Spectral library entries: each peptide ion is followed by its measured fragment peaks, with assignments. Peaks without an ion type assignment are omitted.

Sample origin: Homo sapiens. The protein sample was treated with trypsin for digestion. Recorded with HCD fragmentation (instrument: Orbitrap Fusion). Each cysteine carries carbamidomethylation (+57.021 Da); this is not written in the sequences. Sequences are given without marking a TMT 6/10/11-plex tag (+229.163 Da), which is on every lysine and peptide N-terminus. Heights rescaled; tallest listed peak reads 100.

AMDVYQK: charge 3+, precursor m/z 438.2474
101.07	2	Q immonium
136.08	61	Y immonium
230.17	9	cleaved tag
244.16	3	y2-NH3^2+
273.21	1	a1
301.21	4	b1
376.28	34	y1
432.25	5	b2
486.33	3	y2-H2O
487.31	20	y2-NH3
504.33	34	y2
547.27	100	b3
618.35	6	a4
646.34	32	b4
650.37	1	y3-NH3
667.40	8	y3
781.41	1	a5
809.41	3	b5
Certainty: high, 99%

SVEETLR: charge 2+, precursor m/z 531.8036
102.05	8	E immonium
158.09	19	y1-NH3
175.12	92	y1
230.17	68	cleaved tag
271.18	11	y2-NH3
317.20	16	b1
372.22	6	y3-NH3
389.25	37	y3
416.27	17	b2
522.80	33	precursor-H2O^2+
545.31	36	b3
674.36	76	b4
746.41	36	y6
757.39	27	b5-H2O
775.40	100	b5
Certainty: fairly high, 90%
Close rivals: SVEETIR [very low, 10%]

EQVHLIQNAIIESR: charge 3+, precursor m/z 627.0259
110.07	47	H immonium
175.12	10	y1
230.17	22	cleaved tag
262.15	21	y2
362.20	100	b4^2+
391.19	5	y3
418.75	35	b5^2+
427.23	5	IQNA internal
475.29	11	b6^2+
487.27	17	b2
504.28	10	y4
539.32	7	b7^2+
558.35	9	a3
586.34	55	b3
596.34	6	b8^2+
596.84	8	b8^2+ isotope
617.36	16	y5
631.86	12	b9^2+
688.40	15	y6
723.40	30	b4
802.44	25	y7
836.48	8	b5
912.49	8	y8-H2O
913.48	18	y8-NH3
930.50	52	y8
1043.58	31	y9
1156.67	14	y10
Certainty: high, 99%